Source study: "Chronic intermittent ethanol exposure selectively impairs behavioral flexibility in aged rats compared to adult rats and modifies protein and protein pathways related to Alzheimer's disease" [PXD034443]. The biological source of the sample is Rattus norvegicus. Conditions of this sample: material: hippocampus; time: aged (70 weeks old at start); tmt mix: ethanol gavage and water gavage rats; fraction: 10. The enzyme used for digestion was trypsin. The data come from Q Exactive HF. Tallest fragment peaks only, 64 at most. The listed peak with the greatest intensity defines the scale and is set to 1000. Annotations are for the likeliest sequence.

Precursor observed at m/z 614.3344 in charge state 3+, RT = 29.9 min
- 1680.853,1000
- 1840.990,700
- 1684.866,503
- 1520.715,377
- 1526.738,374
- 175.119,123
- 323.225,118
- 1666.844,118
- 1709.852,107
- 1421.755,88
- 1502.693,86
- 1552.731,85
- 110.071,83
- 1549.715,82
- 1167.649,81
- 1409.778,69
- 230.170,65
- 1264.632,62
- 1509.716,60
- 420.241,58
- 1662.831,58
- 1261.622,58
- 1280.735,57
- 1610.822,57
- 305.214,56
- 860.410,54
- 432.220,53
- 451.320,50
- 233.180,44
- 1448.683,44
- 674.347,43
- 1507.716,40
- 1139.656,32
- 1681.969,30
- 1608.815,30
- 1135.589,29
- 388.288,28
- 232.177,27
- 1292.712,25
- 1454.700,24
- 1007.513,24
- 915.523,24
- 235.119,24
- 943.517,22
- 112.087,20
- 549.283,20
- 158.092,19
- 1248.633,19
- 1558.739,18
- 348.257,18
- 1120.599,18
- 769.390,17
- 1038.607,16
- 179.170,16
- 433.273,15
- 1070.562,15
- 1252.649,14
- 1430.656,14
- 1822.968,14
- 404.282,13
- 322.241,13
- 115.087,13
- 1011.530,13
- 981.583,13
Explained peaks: y1 at 175.119 | y3 at 432.220 | y5 at 674.347 | y7 at 860.410 | y8 at 1292.712 | y9 at 1421.755 | b1 at 420.241 | b2 at 549.283 | b3 at 981.583 | b4 at 1038.607 | b5 at 1167.649 | b6 at 1280.735 | b7 at 1409.778 | y1-NH3 at 158.092 | a5 at 1139.656 | p at 1840.990 | imm. R-NH3 at 112.087 | tag ion at 305.214
Candidate sequences:
* [+304.2071]-N[+0.9840]EK[+304.2071]GEIEQER, probability 0.90
PTMs: a TMTpro tag on the N-terminus, deamidation on N1 and a TMTpro tag on K3; Molecular formula: C65[13C]14H131N17[15N]4O28; Theoretical neutral mass: 1839.9824 Da; Error: -0.5 ppm; Share of listed intensity explained: 28%; Cleavages seen: 8 of 9; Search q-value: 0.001; Observed mass: 1839.981 Da; Stretches of unproven order: Q8-E9